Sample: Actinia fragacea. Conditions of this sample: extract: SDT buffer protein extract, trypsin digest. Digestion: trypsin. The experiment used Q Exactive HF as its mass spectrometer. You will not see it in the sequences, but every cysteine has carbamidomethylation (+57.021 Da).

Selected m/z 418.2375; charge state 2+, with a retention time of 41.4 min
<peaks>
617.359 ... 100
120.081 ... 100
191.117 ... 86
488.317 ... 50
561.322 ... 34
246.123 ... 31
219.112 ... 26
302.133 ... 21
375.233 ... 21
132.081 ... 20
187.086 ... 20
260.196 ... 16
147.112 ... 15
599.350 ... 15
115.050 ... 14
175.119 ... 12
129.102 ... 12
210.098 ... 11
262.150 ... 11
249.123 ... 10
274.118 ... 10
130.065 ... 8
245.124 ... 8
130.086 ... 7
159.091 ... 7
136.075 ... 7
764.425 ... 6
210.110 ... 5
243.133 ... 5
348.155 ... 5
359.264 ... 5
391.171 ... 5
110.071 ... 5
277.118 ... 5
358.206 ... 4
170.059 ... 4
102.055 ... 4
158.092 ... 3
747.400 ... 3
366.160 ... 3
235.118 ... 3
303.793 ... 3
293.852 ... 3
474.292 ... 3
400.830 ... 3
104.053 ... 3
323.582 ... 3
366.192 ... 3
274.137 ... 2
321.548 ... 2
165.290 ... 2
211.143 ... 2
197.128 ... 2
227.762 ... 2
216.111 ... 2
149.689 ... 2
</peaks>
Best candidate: AFELLSR
Estimated probability: 99%
Modifications: none | Monoisotopic mass: 834.4600 Da | Error: +0.6 ppm | Bonds covered: 6 of 6 | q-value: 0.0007 | From protein: Aspartate aminotransferase (LOC116291719, A0A6P8HQA5) | Location: 120-126 | Neutral mass: 834.460 Da | Cleavage: one end was not made by the enzyme
Fragment assignments: 175.119 y1, 262.150 y2, 375.233 y3, 488.317 y4, 617.359 y5, 764.425 y6, 219.112 b2, 348.155 b3, 158.092 y1-NH3, 245.124 y2-NH3, 358.206 y3-NH3, 599.350 y5-H2O, 747.400 y6-NH3, 191.117 a2, 243.133 internal EL, 249.123 internal FE-CO, 277.118 internal FE, 102.055 immonium E, 120.081 immonium F